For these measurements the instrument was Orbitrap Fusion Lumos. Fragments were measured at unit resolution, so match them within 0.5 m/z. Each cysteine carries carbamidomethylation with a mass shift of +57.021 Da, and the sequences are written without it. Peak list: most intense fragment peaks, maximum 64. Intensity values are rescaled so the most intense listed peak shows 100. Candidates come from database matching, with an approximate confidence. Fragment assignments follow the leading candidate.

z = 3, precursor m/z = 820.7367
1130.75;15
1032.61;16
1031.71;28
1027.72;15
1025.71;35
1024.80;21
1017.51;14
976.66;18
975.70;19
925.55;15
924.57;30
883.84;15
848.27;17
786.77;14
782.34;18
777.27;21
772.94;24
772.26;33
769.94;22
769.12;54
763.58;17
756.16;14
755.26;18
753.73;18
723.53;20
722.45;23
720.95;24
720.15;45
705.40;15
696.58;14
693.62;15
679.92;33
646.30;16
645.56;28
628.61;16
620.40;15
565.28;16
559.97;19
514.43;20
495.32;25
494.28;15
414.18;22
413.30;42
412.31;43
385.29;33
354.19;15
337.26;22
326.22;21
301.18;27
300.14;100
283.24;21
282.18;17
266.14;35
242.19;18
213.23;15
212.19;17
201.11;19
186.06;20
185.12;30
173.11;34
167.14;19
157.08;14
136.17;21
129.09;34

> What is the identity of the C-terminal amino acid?
Lysine (K).

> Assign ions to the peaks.
412.31 → y4
565.28 → y10(2+)
769.12 → y15(2+)
848.27 → y17(2+)
185.12 → b2
300.14 → b3
924.57 → b10
559.97 → b12(2+)
129.09 → y1-18
167.14 → b2-18
282.18 → b3-18
157.08 → a2
385.29 → a4
720.15 → y15-98(2+) or y14(2+)
1024.80 → y21(2+) or b22-98(2+)
925.55 → b10 iso1

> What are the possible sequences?
SPDLPNAASAPPAAAPEAPRS(ph)PPAK 99%

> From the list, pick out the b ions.
b2, b3, b10 and b12.

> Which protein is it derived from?
Protein phosphatase 1J (PPM1J, Q5JR12), residues 25 to 49.

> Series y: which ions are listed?
y4, y10, y15 and y17.